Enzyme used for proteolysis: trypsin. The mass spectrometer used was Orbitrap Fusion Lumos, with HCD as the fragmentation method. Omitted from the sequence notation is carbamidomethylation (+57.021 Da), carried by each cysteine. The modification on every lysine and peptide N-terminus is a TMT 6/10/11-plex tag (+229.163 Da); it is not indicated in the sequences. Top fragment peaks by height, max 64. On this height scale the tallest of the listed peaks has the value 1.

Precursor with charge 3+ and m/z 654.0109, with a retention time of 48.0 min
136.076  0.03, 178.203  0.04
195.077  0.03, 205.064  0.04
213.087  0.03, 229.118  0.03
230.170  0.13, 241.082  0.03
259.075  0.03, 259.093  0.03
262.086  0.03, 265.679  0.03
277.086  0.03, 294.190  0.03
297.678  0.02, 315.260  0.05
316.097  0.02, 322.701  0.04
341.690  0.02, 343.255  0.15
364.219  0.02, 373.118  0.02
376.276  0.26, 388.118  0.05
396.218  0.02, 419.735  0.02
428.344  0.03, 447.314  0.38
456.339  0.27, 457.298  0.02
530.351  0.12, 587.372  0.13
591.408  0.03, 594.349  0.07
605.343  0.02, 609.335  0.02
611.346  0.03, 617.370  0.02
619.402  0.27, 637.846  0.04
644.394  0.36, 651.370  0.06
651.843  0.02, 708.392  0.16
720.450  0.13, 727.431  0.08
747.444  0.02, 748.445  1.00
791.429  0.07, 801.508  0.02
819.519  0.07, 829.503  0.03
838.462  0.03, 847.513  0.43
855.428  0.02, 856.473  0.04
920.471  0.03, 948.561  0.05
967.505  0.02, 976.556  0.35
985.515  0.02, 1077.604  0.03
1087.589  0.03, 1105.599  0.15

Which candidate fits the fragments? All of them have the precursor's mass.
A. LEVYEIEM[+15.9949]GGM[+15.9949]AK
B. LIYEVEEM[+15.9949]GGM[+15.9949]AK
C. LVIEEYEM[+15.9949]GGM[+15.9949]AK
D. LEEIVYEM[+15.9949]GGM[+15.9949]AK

The answer is B. For the b and y ions, the match counts are 10 for A, 14 for B, 10 for C and 10 for D.

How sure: 99%
Peak labels:
136.076: Y immonium
205.064: int. M[+15.9949]G
229.118: int. EV
230.170: cleaved tag
241.082: int. EE-H2O
259.075: int. EM[+15.9949]-H2O
259.093: int. EE
262.086: int. M[+15.9949]GG
265.679: y3-CH4SO²⁺
277.086: int. EM[+15.9949]
297.678: y3²⁺
315.260: a1
343.255: b1
376.276: y1
428.344: a2
447.314: y2
456.339: b2
530.351: y3-CH4SO
587.372: y4-CH4SO
591.408: a3
594.349: y3
619.402: b3
644.394: y5-CH4SO
651.370: y4
708.392: y5
720.450: a4
748.445: b4
791.429: y6-CH4SO
819.519: a5
829.503: b5-H2O
847.513: b5
855.428: y6
920.471: y7-CH4SO
948.561: a6
976.556: b6
1077.604: a7
1087.589: b7-H2O
1105.599: b7